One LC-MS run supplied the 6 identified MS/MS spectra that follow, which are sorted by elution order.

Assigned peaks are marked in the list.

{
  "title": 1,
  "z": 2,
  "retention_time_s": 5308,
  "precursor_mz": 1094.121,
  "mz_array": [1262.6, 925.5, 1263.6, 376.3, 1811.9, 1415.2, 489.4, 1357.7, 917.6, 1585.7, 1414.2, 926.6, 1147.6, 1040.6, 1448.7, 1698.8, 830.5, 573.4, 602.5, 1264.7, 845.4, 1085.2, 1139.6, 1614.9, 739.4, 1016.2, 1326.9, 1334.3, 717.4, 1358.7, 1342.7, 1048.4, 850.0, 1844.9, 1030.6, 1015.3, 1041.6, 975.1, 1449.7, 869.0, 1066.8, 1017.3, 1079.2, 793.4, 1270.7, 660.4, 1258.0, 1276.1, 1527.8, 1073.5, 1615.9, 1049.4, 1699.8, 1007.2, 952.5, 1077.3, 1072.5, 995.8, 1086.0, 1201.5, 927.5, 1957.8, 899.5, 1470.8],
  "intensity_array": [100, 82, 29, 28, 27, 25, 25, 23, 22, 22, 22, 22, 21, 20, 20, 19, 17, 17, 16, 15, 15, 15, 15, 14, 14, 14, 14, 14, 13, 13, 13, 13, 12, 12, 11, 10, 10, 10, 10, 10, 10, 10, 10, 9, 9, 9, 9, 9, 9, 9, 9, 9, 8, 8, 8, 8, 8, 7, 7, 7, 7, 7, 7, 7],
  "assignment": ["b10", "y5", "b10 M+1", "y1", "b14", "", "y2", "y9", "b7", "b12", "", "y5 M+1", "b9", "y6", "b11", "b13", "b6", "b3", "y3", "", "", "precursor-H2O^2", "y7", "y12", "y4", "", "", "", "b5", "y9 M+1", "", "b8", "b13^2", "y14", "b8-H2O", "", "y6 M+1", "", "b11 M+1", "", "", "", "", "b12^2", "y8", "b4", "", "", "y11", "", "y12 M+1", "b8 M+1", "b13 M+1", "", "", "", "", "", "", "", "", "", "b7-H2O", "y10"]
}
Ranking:
1. [TMT6plex]-LTESGLSMVDWHLIK[TMT6plex]	99%

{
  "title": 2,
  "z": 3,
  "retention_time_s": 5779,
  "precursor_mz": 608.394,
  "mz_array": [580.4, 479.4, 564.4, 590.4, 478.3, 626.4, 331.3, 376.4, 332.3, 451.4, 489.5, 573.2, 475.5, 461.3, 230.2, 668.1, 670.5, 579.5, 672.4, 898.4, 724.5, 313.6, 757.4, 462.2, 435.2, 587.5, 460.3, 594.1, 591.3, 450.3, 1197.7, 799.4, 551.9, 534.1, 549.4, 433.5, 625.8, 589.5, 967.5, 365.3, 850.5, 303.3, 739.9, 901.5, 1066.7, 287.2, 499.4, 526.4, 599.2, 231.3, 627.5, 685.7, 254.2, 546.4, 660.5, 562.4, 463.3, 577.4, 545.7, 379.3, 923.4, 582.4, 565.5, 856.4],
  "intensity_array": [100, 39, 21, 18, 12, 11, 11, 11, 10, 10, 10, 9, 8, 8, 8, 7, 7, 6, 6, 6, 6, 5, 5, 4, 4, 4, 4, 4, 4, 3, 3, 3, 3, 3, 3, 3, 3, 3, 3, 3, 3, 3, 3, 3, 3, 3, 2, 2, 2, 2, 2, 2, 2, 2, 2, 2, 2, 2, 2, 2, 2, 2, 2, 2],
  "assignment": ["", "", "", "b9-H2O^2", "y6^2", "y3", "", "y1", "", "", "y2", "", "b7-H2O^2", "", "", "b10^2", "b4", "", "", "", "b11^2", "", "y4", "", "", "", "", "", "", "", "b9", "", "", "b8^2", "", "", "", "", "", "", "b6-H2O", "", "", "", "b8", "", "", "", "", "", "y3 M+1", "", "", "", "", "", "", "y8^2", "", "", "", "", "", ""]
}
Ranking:
1. [TMT6plex]-LTLLPTVVMHLK[TMT6plex]	99%

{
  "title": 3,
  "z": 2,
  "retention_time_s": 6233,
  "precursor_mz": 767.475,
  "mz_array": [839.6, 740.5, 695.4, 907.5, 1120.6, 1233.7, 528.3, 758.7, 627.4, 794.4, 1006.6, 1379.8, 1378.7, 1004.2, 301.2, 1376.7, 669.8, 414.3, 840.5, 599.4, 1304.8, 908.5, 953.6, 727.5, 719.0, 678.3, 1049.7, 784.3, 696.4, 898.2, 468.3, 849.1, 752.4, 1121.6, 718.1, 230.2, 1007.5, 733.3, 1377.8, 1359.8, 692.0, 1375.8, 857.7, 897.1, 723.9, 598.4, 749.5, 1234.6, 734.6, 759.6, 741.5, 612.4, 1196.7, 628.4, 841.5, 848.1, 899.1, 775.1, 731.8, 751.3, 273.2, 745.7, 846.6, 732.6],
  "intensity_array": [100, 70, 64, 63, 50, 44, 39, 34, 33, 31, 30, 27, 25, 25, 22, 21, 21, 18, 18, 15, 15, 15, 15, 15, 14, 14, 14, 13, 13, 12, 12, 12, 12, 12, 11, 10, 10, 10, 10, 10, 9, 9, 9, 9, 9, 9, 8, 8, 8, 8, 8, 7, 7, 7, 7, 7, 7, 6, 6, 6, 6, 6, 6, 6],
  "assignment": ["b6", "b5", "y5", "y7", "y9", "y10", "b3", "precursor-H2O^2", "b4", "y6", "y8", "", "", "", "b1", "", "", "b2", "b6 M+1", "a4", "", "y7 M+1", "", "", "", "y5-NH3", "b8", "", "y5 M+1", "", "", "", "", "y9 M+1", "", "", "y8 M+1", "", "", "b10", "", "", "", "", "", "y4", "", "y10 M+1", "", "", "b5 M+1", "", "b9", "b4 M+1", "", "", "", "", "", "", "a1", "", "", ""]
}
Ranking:
1. [TMT6plex]-ALNVLVPIFYR	99%

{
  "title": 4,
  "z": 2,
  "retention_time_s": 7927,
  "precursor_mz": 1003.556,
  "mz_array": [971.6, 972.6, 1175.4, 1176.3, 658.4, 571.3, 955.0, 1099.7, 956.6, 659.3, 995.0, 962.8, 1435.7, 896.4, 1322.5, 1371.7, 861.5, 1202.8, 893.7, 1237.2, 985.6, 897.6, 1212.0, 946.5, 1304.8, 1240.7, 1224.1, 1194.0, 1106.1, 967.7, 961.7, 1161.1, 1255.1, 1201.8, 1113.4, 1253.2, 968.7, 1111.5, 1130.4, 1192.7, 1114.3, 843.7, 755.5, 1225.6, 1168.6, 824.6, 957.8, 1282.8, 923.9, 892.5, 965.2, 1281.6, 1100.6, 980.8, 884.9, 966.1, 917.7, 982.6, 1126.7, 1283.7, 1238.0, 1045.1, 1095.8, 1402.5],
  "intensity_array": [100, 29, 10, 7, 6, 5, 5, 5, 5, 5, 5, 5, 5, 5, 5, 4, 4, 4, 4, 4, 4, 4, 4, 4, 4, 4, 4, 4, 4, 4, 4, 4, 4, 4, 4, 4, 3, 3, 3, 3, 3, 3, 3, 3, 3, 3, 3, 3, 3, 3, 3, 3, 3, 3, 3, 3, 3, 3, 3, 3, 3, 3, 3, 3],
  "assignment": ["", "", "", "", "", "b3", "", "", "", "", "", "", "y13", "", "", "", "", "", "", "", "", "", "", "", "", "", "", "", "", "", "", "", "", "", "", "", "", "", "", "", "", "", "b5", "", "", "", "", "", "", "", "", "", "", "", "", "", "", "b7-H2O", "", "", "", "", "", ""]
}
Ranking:
1. [TMT6plex]-ILDIANMLGLSNTVM[Oxidation]R	85%
2. [TMT6plex]-ILDIANM[Oxidation]LGLSNTVMR	5%
The fragments leave the site open.

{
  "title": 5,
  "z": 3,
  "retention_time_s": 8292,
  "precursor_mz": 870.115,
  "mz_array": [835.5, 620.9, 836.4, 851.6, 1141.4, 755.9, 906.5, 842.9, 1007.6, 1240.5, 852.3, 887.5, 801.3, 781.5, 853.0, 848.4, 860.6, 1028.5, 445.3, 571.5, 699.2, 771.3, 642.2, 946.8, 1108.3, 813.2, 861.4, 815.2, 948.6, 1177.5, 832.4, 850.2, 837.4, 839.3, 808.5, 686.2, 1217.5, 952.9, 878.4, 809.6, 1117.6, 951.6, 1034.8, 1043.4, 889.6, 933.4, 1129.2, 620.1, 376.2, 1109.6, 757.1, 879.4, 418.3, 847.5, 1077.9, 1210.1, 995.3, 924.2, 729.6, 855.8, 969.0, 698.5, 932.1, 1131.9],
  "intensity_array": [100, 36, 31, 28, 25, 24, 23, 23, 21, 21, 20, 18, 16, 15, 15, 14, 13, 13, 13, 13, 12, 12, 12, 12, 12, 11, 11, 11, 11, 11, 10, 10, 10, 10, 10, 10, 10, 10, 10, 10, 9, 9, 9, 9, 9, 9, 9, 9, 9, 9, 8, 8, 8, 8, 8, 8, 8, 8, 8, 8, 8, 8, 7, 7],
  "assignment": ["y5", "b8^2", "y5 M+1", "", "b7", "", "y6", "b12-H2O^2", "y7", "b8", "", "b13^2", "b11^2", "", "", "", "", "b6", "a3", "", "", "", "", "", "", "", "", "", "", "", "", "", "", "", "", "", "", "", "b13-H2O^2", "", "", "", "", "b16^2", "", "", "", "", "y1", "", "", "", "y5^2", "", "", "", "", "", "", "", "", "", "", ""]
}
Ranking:
1. [TMT6plex]-GADC[Nethylmaleimide]C[Nethylmaleimide]VLVFDVTAPNTFK[TMT6plex]	90%

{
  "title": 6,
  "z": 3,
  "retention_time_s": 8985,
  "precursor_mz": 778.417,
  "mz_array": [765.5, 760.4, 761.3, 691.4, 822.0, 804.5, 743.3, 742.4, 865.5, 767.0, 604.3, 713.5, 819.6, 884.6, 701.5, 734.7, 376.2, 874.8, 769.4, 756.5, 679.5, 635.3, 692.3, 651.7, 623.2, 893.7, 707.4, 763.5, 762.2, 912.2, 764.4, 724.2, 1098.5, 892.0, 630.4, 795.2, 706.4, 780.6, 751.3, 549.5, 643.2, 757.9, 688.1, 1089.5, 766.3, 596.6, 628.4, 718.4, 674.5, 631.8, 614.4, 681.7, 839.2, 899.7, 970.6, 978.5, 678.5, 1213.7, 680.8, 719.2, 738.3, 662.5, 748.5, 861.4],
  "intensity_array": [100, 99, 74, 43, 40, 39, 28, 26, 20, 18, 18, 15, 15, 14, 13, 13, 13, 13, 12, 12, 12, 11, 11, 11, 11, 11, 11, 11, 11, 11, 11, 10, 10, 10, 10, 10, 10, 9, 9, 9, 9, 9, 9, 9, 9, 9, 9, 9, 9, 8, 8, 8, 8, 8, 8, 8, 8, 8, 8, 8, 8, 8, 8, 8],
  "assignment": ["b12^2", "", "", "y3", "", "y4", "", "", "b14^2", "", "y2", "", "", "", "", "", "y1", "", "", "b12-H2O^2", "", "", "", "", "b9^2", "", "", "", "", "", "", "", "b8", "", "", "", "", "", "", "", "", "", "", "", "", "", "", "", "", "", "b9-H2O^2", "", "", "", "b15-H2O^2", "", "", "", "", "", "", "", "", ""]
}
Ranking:
1. [TMT6plex]-ALYDTFSAFGNILSC[Nethylmaleimide]K[TMT6plex]	90%

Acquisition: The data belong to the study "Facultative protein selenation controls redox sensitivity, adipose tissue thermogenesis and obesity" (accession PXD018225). The analysed material came from Mus musculus. Tissue homogenized with TCEP and iodoacetamide or NEM alkylation, LysC/trypsin digestion, C18 SPE; nanoLC C18 180 min gradient, data-dependent MS/MS on Orbitrap (Fusion/Velos), some experiments with TMT SPS-MS3 quantitation. The digestion used trypsin. MS/MS on LTQ Orbitrap Velos, fragmentation by CID. Fragment m/z values are accurate only to about 0.5.